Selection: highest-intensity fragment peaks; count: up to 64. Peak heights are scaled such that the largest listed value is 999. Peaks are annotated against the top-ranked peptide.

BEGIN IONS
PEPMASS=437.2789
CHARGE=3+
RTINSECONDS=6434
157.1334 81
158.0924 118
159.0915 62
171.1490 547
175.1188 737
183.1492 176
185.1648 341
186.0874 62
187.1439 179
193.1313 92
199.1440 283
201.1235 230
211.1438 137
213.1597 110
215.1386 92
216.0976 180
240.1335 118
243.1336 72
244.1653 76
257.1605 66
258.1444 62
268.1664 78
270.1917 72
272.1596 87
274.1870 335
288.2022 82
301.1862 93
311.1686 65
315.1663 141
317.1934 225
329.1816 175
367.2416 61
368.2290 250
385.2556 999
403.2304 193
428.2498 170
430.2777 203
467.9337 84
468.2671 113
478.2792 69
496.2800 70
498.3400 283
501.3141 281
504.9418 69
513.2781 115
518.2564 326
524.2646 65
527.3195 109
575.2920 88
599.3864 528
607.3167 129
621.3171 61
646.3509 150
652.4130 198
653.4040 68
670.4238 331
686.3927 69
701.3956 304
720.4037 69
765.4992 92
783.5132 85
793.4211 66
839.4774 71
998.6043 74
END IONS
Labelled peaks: 158.0924: y1-17, 171.1490: a2, 175.1188: y1, 183.1492: LP-28 internal, 187.1439: TL-28 internal, 193.1313: y3^2, 199.1440: b2, 201.1235: LS internal, 211.1438: LP internal, 215.1386: TL internal, 216.0976: SGA internal, 240.1335: LSG-18 internal, 258.1444: LSG internal, 270.1917: y2-18, 288.2022: y2, 329.1816: LSGA internal, 368.2290: y3-17, 385.2556: y3, 498.3400: y4, 527.3195: b6, 599.3864: y5, 652.4130: y6-18, 653.4040: y6-17, 670.4238: y6, 765.4992: y7-18, 783.5132: y7, 998.6043: y10
First choice: VVLSGALATLPLR
How sure: confident
Formula: C60H108N16O16; Organism: Ruegeria pomeroyi; Neutral mass: 1308.815 Da
Probable second peptide in the scan: LVEPLRELFKDEVR (4+), giving 213.1597: b2, 274.1870: y2, 403.2304: y3, 518.2564: y4, 646.3509: y5, 793.4211: y6

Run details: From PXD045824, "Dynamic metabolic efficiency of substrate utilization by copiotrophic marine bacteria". The study covers Alteromonas macleodii and Ruegeria pomeroyi DSS-3. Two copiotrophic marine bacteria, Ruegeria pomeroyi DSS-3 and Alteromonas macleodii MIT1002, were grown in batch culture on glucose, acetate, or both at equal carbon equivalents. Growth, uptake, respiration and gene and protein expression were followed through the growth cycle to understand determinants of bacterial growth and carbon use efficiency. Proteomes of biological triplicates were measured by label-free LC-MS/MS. The sample: strain: DSS-3; material: cells; medium: glucose + acetate. Proteins were cut into peptides with trypsin. Run on Orbitrap Fusion.